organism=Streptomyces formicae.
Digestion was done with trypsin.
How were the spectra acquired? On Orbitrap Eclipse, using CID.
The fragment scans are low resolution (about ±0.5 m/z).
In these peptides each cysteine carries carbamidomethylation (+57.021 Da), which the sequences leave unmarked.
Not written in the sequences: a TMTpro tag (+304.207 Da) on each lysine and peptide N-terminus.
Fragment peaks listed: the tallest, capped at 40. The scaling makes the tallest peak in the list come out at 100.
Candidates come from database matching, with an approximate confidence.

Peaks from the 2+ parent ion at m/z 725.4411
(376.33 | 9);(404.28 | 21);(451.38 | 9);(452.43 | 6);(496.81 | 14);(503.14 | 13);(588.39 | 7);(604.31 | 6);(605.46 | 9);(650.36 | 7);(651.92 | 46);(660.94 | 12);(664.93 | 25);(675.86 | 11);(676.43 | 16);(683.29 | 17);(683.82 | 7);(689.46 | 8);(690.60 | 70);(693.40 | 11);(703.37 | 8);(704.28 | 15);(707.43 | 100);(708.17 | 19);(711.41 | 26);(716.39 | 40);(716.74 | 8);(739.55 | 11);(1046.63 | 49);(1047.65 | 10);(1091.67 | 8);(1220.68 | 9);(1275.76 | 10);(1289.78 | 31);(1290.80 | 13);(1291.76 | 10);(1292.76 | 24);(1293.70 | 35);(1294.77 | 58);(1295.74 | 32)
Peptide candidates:
1. VGSYPLAVLAR: confident
Mods: only the fixed ones
Calculated mass: 1448.8676 Da
Error: +0.0 ppm
Intensity explained: 23%
Bonds covered: 4 of 10
Source protein: Methylthioribose-1-phosphate isomerase (mtnA, A0A291Q9K0)
Observed mass: 1448.868 Da
Stretches of unproven order: G2-Y4, P5-V8, L9-A10
Peak annotations:
mz,ion
739.55,y7
1046.63,y10 +GSY
404.28,b1 +V
711.41,b4 +GSY
1091.67,b8
1275.76,b10 +LA
693.40,b4-H2O
376.33,a1
716.39,prec-H2O++
1047.65,y10 13C